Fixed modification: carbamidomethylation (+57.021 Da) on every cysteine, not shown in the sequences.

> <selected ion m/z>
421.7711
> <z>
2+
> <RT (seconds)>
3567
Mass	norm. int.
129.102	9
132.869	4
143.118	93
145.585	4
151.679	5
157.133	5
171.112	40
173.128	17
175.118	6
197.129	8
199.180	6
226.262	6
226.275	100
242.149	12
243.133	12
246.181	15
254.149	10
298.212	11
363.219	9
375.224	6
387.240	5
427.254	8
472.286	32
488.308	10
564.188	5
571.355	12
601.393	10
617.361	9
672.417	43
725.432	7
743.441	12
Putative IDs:
#1 AVALLEVK	99%
Modified residues: none | Monoisotopic mass: 841.5273 Da | Precursor mass error: +0.4 ppm | Explained intensity: 43% | Cleavages seen: 5 of 7 | Protein match: Splicing factor 3a, subunit 3 (CHLRE_06g297750v5, A0A2K3DQQ7) | Residues: 361-368 | Precursor neutral mass: 841.528 Da | Order not fixed by the main ion series: A1-V2, V7-K8
Interpreted peaks: 143.118 is a2, 171.112 is b2, 246.181 is y2, 242.149 is b3, 243.133 is int(LE), 298.212 is int(ALL), 601.393 is y5, 488.308 is y4, 129.102 is y1-H2O, 427.254 is int(ALLE), 375.224 is y3

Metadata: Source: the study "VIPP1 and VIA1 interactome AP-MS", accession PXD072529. Species listed for the study: Synechocystis sp. PCC 6803 and Chlamydomonas reinhardtii. Experimental condition: extract: co-immunoprecipitation eluate, in-gel trypsin digest. Protein cleavage by trypsin. The experiment used HCD for fragmentation.